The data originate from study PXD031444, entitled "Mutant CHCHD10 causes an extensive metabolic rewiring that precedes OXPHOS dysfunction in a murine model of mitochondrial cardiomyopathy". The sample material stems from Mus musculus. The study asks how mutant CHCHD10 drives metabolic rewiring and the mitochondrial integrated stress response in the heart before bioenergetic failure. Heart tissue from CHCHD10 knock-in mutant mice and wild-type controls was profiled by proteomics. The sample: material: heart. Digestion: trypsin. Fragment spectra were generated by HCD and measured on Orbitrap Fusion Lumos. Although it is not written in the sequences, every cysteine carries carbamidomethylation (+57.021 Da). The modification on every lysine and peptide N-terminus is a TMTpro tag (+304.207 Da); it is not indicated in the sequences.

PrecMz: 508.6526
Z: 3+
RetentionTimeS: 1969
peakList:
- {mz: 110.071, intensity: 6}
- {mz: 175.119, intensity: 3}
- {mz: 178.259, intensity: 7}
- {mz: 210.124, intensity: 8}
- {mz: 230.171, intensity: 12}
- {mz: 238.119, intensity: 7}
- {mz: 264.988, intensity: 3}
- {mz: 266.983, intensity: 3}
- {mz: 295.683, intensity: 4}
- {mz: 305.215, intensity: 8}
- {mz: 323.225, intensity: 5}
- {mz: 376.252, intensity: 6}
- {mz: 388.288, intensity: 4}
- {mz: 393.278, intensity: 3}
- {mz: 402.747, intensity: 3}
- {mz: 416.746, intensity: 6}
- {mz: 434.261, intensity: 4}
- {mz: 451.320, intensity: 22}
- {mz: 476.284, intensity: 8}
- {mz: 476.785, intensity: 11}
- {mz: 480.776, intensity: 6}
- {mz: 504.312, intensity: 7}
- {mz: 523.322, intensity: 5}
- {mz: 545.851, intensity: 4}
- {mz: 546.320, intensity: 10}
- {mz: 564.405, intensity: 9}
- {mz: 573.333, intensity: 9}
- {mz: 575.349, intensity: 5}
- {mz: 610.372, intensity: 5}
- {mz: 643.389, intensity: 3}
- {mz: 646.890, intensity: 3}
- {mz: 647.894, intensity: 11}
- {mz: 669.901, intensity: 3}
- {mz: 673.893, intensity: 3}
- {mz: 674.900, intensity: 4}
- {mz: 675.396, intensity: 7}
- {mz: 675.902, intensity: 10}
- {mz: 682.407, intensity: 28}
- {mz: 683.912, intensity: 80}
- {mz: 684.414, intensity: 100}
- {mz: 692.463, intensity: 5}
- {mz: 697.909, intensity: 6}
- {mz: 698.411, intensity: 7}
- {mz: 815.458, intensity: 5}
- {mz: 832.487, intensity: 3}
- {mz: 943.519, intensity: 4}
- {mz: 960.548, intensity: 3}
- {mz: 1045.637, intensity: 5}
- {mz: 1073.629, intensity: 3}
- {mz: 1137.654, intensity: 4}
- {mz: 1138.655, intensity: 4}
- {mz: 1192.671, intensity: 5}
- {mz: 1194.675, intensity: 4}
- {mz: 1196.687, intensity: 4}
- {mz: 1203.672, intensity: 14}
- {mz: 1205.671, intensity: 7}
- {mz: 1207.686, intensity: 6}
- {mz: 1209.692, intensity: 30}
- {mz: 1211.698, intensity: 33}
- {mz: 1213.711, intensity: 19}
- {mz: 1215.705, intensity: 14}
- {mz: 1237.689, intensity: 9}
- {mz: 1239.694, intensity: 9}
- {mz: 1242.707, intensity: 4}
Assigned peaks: 451.320 is y(1) | 564.405 is y(2) | 692.463 is y(3) | 545.851 is y(6)²⁺ | 434.261 is b(1) | 295.683 is b(2)²⁺ | 832.487 is b(4) | 416.746 is b(4)²⁺ | 960.548 is b(5) | 480.776 is b(5)²⁺ | 1073.629 is b(6) | 402.747 is y(4)-NH3²⁺ | 573.333 is b(2)-NH3 | 815.458 is b(4)-NH3 | 943.519 is b(5)-NH3 | 1045.637 is a(6) | 305.215 is cleaved tag
Best match: ERLEQIK, 0.85
Theoretical neutral mass: 1522.9328 Da
Share of listed intensity explained: 16%
Precursor neutral mass: 1522.936 Da